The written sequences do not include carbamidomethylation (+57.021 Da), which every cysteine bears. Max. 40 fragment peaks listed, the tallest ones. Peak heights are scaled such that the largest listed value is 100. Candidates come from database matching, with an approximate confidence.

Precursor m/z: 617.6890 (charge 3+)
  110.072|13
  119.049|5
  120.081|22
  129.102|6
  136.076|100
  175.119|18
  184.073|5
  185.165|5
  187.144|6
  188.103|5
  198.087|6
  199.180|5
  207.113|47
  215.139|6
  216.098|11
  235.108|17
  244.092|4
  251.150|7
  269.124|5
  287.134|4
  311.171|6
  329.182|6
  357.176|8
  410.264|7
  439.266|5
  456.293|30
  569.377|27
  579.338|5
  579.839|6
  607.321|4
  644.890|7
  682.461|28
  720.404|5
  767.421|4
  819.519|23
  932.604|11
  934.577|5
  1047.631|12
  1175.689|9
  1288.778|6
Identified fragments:
175.119  y1
456.293  y4
569.377  y5
682.461  y6
819.519  y7
410.264  y7++
932.604  y8
1047.631  y9
1175.689  y10
1288.778  y11
644.890  y11++
235.108  b2
439.266  y4-NH3
579.338  y10-H2O++
579.839  y10-NH3++
207.113  a2
187.144  int(TL-CO)
188.103  int(NT-CO)
198.087  int(NT-H2O)
215.139  int(TL)
216.098  int(NT)
244.092  int(QD)
251.150  int(LH)
269.124  int(ANT-H2O)
287.134  int(ANT)
311.171  int(NTL-H2O)
329.182  int(NTL)
357.176  int(LQD)
110.072  immonium H
136.076  immonium Y
Interpretation: YANTLLQDLHILPALR
Probability: 0.99
PTMs: none
Chemical formula: C85H139N23O23
Calculated mass: 1850.0414 Da
Matched intensity: 87%
Backbone bonds with an ion: 10 of 15
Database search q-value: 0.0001
Measured neutral mass: 1850.045 Da

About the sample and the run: Source organism: Neurospora crassa. Conditions of this sample: strain: FGSC 2489; genotype: wild type; medium: Vogel's salts, pre-grown on 2% sucrose; treatment: glucomannodextrins; dose: 2 mM; time: 2 minute. The proteins underwent trypsin digestion. Source instrument: Q Exactive.